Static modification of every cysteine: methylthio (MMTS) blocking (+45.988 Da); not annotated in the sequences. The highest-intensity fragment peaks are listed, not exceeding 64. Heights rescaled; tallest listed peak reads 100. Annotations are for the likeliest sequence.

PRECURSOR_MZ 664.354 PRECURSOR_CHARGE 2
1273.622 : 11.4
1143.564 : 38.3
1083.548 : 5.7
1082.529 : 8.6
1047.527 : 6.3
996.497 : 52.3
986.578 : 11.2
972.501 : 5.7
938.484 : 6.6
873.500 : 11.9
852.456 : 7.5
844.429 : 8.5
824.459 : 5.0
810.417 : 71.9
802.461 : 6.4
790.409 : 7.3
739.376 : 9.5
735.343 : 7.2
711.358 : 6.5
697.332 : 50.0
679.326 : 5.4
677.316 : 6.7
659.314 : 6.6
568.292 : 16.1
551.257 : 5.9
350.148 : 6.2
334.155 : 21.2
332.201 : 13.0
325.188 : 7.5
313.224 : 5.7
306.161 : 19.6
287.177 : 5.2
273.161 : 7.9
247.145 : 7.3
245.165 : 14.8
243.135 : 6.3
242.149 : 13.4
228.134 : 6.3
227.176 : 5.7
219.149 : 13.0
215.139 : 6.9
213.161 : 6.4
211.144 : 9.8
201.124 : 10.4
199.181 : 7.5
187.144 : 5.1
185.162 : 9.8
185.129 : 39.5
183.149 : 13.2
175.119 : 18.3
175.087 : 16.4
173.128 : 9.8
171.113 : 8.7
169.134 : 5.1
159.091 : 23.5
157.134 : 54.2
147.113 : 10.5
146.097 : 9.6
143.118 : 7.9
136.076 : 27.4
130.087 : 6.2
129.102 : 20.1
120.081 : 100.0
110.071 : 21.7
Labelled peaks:
175.119,y1
306.161,y2
568.292,y4
697.332,y5
810.417,y6
996.497,y7
1143.564,y8
185.129,b2
332.201,b3
679.326,y5-18
157.134,a2
215.139,int IE-28
243.135,int IE
334.155,int FW
120.081,imm(F)
136.076,imm(Y)
159.091,imm(W)
Best match: AIFWIEYVMR
Chance of being right: 0.90
Modifications: none
Elemental formula: C65H94N14O14S
Calculated mass: 1326.6795 Da
Share of listed intensity explained: 58%
Backbone bonds with an ion: 7 of 9
Source protein: UDP-glucuronosyltransferase 2B37 (Ugt2b37, P19488)
Location: 461-470
Species: Rattus norvegicus
Order not fixed by the main ion series: A1-I2, Y7-V8

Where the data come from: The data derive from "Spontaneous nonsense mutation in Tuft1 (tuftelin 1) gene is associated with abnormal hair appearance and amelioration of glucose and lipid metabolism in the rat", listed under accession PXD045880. Organism: Rattus norvegicus. Experimental condition: strain: BXH6 recombinant inbred; material: liver; genotype: Tuft1 nonsense mutant. Protein cleavage by trypsin. Instrument: Orbitrap Exploris 480 (fragmentation by HCD).